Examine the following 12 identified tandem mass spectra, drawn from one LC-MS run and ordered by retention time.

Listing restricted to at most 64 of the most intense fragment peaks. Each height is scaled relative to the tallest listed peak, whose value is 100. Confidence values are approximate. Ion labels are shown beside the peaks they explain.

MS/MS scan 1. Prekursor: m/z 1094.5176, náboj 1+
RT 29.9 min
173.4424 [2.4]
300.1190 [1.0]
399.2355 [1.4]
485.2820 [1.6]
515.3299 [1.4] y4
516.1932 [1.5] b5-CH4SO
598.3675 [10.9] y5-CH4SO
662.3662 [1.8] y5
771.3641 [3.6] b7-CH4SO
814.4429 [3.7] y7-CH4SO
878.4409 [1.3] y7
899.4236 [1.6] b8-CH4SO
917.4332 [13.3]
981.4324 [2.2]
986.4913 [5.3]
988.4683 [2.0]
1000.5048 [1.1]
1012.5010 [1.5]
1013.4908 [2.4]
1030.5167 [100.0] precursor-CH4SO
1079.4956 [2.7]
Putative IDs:
- SETDM(ox)VRQI | strong, 90%
Mods: oxidation on M5
Backbone bonds with an ion: 3 of 8
Protein: Vacuolar protein sorting-associated protein 51 homolog (VPS51, Q9UID3)

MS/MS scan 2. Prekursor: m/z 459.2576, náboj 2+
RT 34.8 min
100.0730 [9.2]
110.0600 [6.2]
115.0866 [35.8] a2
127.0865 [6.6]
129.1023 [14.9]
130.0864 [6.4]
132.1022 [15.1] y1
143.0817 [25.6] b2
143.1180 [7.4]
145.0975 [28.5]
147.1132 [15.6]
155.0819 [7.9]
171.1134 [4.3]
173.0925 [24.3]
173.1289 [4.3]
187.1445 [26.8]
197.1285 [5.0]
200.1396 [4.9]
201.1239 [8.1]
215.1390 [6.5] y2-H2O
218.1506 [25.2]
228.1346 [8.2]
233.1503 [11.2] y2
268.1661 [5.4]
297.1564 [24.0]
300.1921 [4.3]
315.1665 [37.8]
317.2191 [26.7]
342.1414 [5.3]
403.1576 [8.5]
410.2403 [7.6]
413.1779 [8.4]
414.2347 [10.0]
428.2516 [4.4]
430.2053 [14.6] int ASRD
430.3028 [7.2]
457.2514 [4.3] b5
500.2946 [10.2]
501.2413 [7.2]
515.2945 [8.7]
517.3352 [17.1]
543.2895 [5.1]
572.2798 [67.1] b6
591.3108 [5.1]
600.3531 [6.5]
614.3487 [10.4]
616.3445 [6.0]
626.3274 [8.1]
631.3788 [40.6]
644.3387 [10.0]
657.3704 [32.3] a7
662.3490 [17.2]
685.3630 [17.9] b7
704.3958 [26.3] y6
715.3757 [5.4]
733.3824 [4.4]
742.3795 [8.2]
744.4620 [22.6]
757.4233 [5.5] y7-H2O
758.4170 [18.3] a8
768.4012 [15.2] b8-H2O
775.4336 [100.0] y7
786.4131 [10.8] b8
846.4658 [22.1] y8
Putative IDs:
- AAASRDITL | very strong, 99%
Mods: none
Backbone bonds with an ion: 7 of 8
Probably co-isolated: ATLNSIVAK/2 at m/z 458.78, with y1 at 147.1132 | b2 at 173.0925 | y2 at 218.1506 | y3 at 317.2191 | y4 at 430.3028 | y5 at 517.3352 | y6 at 631.3788 | y7 at 744.4620

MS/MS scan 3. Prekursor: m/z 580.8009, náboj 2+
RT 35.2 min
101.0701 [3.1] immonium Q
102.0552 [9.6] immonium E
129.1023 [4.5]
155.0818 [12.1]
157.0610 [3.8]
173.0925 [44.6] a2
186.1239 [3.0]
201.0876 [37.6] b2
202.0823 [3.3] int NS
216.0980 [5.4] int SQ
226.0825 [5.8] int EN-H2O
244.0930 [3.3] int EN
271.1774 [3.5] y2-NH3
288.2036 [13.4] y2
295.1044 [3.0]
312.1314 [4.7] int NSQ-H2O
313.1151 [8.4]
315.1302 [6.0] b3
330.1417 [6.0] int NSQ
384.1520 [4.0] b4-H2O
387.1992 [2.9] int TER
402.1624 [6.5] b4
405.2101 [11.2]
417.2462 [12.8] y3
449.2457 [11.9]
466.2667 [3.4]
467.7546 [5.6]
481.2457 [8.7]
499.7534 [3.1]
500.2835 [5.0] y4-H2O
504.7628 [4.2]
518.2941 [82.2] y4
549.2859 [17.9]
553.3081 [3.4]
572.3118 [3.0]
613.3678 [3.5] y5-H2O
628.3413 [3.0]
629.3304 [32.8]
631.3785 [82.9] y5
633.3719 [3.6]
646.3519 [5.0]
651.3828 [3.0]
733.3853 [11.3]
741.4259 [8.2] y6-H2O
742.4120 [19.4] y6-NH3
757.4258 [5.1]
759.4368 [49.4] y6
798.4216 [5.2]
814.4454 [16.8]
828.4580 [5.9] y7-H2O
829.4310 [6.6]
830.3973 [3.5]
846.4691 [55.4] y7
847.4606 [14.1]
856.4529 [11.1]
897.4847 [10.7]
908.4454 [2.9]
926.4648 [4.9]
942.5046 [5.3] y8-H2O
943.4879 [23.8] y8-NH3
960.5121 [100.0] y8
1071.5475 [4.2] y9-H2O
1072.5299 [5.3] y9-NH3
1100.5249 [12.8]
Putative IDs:
- AENSQLTERI | very strong, 99%
Mods: none
Backbone bonds with an ion: 7 of 9
Protein: Ribosome-binding protein 1 (RRBP1, Q9P2E9)

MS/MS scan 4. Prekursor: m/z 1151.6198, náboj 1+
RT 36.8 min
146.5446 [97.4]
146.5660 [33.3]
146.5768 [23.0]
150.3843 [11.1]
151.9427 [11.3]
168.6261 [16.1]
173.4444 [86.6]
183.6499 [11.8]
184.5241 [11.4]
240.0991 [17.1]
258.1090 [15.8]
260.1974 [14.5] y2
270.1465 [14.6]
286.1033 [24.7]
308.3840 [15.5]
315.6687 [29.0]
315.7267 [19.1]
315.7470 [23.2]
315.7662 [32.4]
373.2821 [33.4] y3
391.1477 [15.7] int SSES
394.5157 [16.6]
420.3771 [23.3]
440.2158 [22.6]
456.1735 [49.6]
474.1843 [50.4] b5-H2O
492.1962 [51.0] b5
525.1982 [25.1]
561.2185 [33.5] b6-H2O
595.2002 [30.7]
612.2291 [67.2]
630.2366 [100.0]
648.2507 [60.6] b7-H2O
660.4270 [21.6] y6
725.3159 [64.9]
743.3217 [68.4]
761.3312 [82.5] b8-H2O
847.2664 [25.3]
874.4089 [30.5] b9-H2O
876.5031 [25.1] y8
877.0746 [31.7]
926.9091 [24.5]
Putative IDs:
- STSSESSLIIK | strong, 90%
Mods: none
Backbone bonds with an ion: 4 of 10
Protein: Nephrocystin-3 (NPHP3, Q7Z494)

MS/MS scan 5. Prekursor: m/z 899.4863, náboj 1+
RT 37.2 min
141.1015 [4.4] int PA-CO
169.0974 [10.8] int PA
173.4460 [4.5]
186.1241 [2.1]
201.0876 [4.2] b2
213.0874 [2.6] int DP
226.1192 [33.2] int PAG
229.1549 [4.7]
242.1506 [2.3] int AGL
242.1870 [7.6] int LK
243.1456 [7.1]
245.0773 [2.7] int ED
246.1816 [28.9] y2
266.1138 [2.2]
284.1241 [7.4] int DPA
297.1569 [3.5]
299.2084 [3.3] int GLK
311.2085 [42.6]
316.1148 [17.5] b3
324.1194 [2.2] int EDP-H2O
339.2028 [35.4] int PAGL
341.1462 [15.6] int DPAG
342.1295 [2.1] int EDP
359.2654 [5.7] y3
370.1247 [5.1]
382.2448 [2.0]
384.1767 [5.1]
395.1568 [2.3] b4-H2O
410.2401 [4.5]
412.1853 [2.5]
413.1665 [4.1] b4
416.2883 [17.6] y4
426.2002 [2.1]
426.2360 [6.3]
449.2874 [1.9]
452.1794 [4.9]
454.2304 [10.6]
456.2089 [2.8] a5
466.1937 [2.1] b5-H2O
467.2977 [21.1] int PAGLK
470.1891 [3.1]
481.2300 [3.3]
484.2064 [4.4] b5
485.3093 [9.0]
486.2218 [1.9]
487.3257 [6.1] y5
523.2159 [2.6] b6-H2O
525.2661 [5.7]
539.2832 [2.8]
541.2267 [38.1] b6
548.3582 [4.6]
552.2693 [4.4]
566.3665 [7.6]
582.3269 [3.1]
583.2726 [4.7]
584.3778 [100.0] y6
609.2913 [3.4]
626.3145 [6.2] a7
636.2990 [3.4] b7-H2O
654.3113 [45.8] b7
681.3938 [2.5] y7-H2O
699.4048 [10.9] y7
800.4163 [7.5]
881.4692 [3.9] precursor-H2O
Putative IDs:
- AEDPAGLKV | very strong, 99%
Mods: none
Backbone bonds with an ion: 6 of 8
Protein: Transcription termination factor 2 (TTF2, Q9UNY4)

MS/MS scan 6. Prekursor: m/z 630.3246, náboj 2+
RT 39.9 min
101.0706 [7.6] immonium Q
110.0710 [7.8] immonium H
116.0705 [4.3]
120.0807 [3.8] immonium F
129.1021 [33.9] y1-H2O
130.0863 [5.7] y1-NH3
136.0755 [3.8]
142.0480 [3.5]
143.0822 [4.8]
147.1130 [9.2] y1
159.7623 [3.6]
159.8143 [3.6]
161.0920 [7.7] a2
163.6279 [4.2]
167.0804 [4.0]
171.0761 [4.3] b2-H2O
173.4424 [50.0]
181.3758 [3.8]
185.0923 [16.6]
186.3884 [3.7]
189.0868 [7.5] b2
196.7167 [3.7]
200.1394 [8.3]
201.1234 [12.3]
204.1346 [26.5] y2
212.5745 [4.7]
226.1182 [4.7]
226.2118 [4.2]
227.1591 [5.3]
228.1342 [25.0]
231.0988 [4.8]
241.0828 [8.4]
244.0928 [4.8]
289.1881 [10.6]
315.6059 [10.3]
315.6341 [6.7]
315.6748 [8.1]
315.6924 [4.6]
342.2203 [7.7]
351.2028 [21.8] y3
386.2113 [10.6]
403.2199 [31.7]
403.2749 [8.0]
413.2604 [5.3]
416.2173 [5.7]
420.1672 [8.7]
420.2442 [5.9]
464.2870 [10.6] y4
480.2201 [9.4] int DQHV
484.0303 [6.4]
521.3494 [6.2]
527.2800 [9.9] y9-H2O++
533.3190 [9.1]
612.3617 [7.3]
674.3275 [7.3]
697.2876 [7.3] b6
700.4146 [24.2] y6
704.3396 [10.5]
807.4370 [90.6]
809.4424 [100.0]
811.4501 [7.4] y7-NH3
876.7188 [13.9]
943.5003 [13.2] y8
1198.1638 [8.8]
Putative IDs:
- STQDQHVLFGK | very strong, 99%
Mods: none
Backbone bonds with an ion: 8 of 10
Protein: A-kinase anchor protein 9 (AKAP9, Q99996)

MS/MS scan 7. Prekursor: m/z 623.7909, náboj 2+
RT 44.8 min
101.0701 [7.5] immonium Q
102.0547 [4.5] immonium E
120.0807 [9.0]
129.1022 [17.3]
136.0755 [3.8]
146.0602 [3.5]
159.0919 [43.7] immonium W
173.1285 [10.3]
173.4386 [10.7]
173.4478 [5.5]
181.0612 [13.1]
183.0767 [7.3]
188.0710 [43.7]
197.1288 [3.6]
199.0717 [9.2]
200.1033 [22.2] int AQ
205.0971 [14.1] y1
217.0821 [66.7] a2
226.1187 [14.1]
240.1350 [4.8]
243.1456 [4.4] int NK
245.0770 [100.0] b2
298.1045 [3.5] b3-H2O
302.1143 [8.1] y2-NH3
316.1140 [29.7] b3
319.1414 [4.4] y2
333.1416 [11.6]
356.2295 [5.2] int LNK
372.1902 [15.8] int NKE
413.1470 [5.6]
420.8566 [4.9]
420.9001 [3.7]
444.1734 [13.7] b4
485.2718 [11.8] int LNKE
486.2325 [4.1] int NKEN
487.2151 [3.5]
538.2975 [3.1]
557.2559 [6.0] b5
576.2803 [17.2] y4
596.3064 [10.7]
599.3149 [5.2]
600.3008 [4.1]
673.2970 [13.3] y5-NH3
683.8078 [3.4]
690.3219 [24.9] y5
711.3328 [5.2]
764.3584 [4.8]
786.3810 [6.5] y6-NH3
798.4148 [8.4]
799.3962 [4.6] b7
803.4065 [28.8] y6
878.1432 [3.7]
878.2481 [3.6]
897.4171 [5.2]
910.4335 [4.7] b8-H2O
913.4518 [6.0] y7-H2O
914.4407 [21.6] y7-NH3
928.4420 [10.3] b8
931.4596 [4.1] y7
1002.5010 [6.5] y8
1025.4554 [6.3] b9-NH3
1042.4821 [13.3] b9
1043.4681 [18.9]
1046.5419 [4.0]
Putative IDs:
- DEAQLNKENW | very strong, 99%
Mods: none
Backbone bonds with an ion: 8 of 9
Protein: Chromatin assembly factor 1 subunit B (CHAF1B, Q13112)

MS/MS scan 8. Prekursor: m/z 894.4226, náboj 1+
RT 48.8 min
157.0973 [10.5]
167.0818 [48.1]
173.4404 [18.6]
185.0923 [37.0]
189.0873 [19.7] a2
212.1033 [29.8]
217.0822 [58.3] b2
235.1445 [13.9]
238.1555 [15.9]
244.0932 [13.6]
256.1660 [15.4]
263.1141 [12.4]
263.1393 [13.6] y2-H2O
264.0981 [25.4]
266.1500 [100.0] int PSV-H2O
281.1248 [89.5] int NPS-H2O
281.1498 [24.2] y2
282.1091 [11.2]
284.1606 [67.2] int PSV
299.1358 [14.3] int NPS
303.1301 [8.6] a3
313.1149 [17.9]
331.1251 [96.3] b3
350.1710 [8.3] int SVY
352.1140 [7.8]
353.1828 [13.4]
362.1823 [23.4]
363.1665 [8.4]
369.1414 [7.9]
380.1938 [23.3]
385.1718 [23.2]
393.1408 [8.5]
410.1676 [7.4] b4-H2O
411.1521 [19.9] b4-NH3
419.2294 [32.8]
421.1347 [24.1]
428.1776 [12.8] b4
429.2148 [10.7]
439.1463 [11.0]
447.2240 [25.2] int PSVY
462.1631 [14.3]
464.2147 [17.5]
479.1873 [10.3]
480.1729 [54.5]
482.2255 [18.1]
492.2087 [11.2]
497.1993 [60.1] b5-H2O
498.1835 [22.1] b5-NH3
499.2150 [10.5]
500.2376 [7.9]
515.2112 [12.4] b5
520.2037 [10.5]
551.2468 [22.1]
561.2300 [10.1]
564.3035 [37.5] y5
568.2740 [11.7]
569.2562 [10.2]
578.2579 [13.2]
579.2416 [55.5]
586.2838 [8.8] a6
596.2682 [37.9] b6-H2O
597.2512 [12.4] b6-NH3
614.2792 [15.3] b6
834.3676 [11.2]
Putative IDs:
- SENPSVYV | very strong, 99%
Mods: none
Backbone bonds with an ion: 5 of 7
Protein: Splicing factor U2AF 65 kDa subunit (U2AF2, P26368)

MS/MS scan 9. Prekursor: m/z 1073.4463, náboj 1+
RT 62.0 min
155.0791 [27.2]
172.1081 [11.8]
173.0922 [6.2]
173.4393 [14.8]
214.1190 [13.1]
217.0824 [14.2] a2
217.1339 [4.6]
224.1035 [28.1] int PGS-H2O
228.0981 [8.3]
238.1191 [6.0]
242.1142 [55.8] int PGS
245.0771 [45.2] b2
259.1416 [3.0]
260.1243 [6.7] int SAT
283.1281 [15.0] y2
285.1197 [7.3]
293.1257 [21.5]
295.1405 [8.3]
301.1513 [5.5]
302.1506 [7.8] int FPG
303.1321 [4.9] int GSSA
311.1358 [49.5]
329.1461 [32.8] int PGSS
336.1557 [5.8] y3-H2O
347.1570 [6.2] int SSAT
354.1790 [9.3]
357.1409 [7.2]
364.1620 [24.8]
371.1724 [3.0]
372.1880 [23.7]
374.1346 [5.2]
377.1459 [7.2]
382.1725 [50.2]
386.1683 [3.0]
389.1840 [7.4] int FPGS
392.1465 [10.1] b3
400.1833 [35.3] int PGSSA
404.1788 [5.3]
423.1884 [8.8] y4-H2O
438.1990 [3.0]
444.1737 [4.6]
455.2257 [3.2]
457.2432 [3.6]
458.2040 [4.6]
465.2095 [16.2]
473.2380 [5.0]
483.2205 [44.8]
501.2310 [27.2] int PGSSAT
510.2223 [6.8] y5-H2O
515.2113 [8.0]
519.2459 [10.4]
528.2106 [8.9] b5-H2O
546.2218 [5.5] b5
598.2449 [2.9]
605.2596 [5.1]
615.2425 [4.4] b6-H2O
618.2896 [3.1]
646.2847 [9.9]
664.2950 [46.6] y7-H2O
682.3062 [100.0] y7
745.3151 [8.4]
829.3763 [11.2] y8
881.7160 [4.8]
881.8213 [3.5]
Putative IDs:
- DEFPGSSATY | strong, 90%
Mods: none
Backbone bonds with an ion: 4 of 9

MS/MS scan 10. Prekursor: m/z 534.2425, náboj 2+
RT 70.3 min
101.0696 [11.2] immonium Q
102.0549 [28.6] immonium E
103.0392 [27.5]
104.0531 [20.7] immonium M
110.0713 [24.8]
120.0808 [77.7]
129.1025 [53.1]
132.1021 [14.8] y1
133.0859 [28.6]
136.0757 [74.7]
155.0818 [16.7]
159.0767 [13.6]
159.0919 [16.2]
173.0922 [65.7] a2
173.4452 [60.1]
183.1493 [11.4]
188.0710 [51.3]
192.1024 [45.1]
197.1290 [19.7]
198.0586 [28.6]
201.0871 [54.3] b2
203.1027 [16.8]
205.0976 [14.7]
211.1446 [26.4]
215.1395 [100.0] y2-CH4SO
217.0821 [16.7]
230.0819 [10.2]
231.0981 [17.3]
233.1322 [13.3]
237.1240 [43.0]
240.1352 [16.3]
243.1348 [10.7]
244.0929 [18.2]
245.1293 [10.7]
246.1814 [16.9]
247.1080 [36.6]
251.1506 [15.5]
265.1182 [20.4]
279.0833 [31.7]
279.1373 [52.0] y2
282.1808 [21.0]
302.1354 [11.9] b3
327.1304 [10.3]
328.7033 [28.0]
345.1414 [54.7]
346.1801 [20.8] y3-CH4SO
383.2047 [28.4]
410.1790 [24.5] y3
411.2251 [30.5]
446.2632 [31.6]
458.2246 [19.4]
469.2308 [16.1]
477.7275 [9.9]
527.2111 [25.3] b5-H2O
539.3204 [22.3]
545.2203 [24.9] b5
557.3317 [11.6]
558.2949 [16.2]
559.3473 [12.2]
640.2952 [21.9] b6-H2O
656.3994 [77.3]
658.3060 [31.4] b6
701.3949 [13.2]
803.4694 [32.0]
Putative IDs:
- AETDQIMM(ox)I | strong, 90%
- AETDQIM(ox)MI | very weak, 5%
Mods: oxidation on M8
Backbone bonds with an ion: 6 of 8
Protein: DNA polymerase epsilon catalytic subunit A (POLE, Q07864)

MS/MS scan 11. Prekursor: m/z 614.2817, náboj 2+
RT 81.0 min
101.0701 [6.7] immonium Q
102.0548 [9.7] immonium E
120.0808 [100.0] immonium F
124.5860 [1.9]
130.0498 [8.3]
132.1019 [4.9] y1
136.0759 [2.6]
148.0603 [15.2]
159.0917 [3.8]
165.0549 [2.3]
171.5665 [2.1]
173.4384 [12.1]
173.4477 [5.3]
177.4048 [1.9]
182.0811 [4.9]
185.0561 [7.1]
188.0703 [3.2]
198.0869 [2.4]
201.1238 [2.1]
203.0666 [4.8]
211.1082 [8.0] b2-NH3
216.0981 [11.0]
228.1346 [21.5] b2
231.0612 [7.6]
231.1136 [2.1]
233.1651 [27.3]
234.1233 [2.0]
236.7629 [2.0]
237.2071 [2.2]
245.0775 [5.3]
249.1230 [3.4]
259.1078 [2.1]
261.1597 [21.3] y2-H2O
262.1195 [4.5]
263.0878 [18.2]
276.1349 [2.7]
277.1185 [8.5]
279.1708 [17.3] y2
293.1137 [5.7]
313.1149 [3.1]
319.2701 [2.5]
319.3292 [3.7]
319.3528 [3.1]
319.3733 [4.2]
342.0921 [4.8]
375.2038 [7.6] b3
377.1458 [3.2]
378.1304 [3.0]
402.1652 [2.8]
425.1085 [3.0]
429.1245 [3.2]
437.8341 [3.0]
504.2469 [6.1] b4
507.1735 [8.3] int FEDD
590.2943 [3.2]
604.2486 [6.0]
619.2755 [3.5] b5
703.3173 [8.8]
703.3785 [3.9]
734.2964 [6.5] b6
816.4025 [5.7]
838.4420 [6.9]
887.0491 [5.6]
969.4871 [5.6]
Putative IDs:
- VQFEDDSQFL | very strong, 99%
Mods: none
Backbone bonds with an ion: 7 of 9
Protein: PHD finger protein 1 (PHF1, O43189)

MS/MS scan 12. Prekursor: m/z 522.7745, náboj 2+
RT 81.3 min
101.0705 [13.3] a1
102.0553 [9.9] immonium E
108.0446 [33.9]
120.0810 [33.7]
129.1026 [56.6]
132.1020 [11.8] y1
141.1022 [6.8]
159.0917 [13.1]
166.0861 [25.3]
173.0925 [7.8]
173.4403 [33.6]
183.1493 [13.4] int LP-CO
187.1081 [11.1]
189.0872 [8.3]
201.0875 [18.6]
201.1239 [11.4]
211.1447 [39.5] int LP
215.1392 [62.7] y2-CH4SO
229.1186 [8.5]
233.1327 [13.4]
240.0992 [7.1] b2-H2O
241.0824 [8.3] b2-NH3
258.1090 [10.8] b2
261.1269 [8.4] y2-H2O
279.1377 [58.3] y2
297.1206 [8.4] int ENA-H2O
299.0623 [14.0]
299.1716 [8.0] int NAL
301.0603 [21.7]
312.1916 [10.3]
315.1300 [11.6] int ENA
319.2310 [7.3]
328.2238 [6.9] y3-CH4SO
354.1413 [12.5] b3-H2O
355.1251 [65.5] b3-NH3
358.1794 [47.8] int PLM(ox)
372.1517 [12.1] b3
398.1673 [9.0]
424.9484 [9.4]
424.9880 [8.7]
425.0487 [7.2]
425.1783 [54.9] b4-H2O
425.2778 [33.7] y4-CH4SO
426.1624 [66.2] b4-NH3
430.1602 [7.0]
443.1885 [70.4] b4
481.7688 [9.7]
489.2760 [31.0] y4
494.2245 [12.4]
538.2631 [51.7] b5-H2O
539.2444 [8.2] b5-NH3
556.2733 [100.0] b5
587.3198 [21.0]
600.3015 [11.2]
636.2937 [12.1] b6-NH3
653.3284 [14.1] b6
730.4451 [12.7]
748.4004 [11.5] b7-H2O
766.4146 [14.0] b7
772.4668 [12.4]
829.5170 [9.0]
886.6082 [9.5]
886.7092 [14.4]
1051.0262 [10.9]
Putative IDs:
- QENALPLM(ox)L | very strong, 99%
Mods: oxidation on M8
Backbone bonds with an ion: 7 of 8
Protein: ATP-dependent RNA helicase DDX19B (DDX19B, Q9UMR2)

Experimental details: The sample is from Homo sapiens. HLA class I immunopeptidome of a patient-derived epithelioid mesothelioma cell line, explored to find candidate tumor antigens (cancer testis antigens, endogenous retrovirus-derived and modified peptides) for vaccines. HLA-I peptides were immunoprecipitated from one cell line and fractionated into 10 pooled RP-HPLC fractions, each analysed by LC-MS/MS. The peptides were measured without protease digestion. The data come from Orbitrap Fusion.